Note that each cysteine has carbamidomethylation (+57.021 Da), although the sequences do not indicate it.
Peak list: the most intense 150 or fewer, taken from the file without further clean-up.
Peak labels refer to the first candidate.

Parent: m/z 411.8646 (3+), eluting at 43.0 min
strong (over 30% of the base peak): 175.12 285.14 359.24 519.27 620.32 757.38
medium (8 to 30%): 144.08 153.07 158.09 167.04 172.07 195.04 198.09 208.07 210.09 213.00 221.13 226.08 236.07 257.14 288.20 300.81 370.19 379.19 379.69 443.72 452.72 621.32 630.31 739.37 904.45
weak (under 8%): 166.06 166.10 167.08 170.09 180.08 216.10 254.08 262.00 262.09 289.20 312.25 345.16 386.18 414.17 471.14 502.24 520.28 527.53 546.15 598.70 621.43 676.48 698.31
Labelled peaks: 620.32 = y5 | 519.27 = y4 | 175.12 = y1 | 359.24 = y3 | 285.14 = internal FH | 757.38 = y6 | 288.20 = y2 | 621.32 = y5 isotope | 172.07 = b2 | 379.19 = y6^2 | 158.09 = y1-NH3 | 379.69 = y6^2 isotope | 144.08 = a2 | 904.45 = y7 | 443.72 = y7-H2O^2 | 198.09 = internal GGT-H2O | 452.72 = y7^2 | 739.37 = y6-H2O | 257.14 = internal FH-CO | 370.19 = y6-H2O^2 | 216.10 = internal GGT | 386.18 = internal TFH | 262.09 = internal TC | 345.16 = internal CAL | 520.28 = y4 isotope | 502.24 = y4-NH3 | 289.20 = y2 isotope
ID: NGGTFHTCALR (very strong)
Mods: only the fixed ones
Formula: C51H80N18O16S
Matched intensity: 68%
Bonds covered: 8 of 10
From protein: NADPH-dependent 3-keto-steroid reductase Hsd3b5 (Hsd3b5, P27364)
Position in protein: 176-186
Precursor neutral mass: 1232.572 Da
Order not fixed by the main ion series: N1-G2, G3-T4

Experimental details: The sample material stems from Rattus norvegicus. Experimental condition: strain: Sprague-Dawley; material: liver; treatment: none (standard diet alone); dose: 0 mg/kg body weight; medium: standard diet; time: 12 weeks. Digestion protease: trypsin. The measurements used Q Exactive as the mass spectrometer and HCD for fragmentation.